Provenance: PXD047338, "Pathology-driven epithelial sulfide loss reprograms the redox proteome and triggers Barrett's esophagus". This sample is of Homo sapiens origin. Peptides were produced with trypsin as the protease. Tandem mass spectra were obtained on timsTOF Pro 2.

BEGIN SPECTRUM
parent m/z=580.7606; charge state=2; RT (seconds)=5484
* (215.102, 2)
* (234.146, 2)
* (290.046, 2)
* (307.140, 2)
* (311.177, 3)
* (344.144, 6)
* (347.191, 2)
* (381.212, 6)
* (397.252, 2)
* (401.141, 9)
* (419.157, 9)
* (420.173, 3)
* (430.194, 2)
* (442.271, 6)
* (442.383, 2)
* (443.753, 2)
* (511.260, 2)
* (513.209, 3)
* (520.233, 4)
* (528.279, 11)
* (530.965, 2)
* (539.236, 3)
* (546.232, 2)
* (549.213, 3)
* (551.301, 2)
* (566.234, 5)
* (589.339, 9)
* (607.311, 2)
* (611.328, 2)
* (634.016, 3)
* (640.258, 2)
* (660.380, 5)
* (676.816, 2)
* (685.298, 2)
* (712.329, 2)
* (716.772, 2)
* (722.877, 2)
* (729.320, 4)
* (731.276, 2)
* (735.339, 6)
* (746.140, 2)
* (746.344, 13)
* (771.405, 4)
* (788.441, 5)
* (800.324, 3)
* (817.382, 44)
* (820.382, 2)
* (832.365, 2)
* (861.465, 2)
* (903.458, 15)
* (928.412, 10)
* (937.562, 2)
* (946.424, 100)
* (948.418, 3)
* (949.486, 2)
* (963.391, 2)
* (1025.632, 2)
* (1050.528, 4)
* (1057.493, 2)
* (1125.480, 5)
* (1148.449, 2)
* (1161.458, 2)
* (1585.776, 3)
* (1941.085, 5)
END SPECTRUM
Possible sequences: {"DVEAW[Dioxidation]FFSK": "high"}
Molecular formula: C55H73N11O17
Calculated monoisotopic mass: 1159.5186 Da
Error: -10.3 ppm
Species: Homo sapiens
Precursor neutral mass: 1159.507 Da
What each peak is: 234.15 is y2, 381.21 is y3, 528.28 is y4, 746.34 is y5, 817.38 is y6, 946.42 is y7, 215.10 is b2, 344.14 is b3, 511.26 is y4-NH3, 729.32 is y5-NH3, 928.41 is y7-H2O, 401.14 is int(EAW[Dioxidation]-H2O), 419.16 is int(EAW[Dioxidation]), 513.21 is int(W[Dioxidation]FF)